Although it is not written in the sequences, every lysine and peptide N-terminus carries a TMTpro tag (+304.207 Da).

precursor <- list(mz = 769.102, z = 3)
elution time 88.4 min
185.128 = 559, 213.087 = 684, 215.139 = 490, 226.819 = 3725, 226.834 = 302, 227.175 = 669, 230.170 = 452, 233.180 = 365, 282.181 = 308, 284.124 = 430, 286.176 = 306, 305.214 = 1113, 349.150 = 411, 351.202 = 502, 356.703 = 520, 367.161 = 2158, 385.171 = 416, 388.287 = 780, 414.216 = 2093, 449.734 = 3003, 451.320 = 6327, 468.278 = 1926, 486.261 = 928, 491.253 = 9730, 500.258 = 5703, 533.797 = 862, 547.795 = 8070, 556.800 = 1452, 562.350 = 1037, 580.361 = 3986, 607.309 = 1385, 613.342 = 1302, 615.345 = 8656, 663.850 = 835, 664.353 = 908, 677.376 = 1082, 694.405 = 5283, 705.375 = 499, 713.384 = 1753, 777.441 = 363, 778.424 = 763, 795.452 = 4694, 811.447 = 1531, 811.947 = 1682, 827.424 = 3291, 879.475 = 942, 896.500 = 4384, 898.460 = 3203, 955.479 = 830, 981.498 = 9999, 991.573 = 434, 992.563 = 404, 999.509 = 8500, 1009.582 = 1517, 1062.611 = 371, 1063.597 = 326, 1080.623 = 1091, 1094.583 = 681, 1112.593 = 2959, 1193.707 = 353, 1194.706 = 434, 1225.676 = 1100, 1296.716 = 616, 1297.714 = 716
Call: YFPDATILALTTNEK (prob. 99%)
Calculated mass: 2304.2862 Da
Share of listed intensity explained: 62%
Measured neutral mass: 2304.284 Da
Fragment assignments:
- 185.13: int. LA
- 213.09: int. PD
- 215.14: int. TI
- 227.18: int. IL
- 284.12: int. PDA
- 286.18: int. ATI
- 305.21: cleaved tag
- 385.17: int. PDAT
- 451.32: y1+
- 468.28: b1+
- 562.35: y2-H2O+
- 580.36: y2+
- 613.34: y14+++
- 615.35: b2+
- 677.38: y3-NH3+
- 694.41: y3+
- 777.44: y4-H2O+
- 778.42: y4-NH3+
- 795.45: y4+
- 827.42: b4+
- 879.48: y5-NH3+
- 896.50: y5+
- 898.46: b5+
- 981.50: b6-H2O+
- 991.57: y6-H2O+
- 992.56: y6-NH3+
- 999.51: b6+
- 1009.58: y6+
- 1062.61: y7-H2O+
- 1063.60: y7-NH3+
- 1080.62: y7+
- 1094.58: b7-H2O+
- 1112.59: b7+
- 1193.71: y8+
- 1194.71: y8+ isotope
- 1225.68: b8+
- 1296.72: b9+
- 1297.71: b9+ isotope

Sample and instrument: Proteins were cut into peptides with trypsin. Analysis was carried out on Orbitrap Fusion Lumos.